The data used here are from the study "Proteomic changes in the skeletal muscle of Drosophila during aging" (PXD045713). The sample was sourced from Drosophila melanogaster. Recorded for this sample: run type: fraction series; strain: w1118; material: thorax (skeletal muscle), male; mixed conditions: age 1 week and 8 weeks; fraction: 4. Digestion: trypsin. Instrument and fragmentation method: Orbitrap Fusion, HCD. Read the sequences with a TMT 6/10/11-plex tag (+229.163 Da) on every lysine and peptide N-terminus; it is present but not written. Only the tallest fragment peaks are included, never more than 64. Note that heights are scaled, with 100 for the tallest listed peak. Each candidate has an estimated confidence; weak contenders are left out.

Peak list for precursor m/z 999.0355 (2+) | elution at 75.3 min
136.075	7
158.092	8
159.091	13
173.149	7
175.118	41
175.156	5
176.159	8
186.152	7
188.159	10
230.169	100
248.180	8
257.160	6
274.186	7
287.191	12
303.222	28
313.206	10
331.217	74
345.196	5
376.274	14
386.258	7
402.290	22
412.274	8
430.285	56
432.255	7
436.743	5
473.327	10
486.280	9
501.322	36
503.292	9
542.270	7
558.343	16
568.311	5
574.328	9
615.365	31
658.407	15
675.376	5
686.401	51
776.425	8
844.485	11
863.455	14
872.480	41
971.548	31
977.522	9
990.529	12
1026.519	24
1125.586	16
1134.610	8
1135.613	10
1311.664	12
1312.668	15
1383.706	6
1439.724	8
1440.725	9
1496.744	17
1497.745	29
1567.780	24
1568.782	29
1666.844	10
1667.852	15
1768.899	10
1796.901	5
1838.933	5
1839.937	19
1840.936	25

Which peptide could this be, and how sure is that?
TVAGGAWVYSTTAAASVR, probability 99%

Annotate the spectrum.
immonium Y 136.075 | y1-NH3 158.092 | immonium W 159.091 | y1 175.118 | cleaved tag 230.169 | y2-NH3 257.160 | y2 274.186 | a1 303.222 | b1 331.217 | a2 402.290 | b2-H2O 412.274 | b2 430.285 | y4 432.255 | a3 473.327 | b3 501.322 | y5 503.292 | b4 558.343 | y6 574.328 | b5 615.365 | a6 658.407 | y7 675.376 | b6 686.401 | y8 776.425 | a7 844.485 | y9 863.455 | b7 872.480 | b8 971.548 | parent-NH3 2+ 990.529 | y10 1026.519 | y11 1125.586 | b9 1134.610 | b9 M+1 1135.613 | y12 1311.664 | y12 M+1 1312.668 | y14 1439.724 | y14 M+1 1440.725 | y15 1496.744 | y15 M+1 1497.745 | y16 1567.780 | y16 M+1 1568.782 | y17 1666.844 | y17 M+1 1667.852